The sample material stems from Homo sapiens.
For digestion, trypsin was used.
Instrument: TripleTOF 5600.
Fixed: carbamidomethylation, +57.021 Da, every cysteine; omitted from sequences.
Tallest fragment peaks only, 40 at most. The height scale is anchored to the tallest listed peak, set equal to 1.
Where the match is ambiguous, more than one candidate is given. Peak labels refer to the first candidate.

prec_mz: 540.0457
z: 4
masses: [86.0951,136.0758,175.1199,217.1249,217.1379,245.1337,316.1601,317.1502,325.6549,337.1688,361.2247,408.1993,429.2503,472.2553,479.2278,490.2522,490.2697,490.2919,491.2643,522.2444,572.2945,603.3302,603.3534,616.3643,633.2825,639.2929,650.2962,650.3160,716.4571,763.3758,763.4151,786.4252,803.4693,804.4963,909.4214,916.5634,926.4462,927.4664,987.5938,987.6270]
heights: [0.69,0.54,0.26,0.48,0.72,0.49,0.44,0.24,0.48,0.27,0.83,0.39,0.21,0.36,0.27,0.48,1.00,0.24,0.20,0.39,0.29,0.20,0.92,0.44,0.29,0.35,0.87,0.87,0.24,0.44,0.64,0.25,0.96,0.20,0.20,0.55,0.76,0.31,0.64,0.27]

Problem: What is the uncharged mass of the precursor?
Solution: Applying (m/z − 1.00728) × 4 yields 2156.154 Da.

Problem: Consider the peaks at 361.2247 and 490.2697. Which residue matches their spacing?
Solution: Spacing 129.0450 -> glutamate (E), residue mass 129.0426.

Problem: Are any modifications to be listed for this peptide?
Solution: Negative.

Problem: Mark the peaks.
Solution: y1 +R 175.1199 | y3 +SV 361.2247 | y4 +E 490.2697 | y5 +I 603.3534 | y7 +SL 803.4693 | y8 +I 916.5634 | y9 +A 987.5938 | y11^2+ +PF 616.3643 | b3 +AHQ 337.1688 | b4 +A 408.1993 | b5 +N 522.2444 | b6 +Q 650.2962 | b6^2+ 325.6549 | b7 +L 763.3758 | b8 +Y 926.4462 | y4-H2O 472.2553 | y7-NH3 786.4252 | b6-NH3 633.2825 | b8-NH3 909.4214 | internal PFAI 429.2503 | imm L/I 86.0951 | imm Y 136.0758

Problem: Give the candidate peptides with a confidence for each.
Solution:
1. AHQANQLYPFAISLIESVR (0.99)

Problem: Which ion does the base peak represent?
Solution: m/z 490.2697: y4, the last 4 residues (ESVR), charge 1+.

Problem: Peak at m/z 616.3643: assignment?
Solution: mz=616.3643; ion=y11^2+; description=the last 11 residues (PFAISLIESVR), charge 2+

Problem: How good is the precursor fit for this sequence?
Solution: Calculation gives m/z 540.0417, hence an error of +7.3 ppm.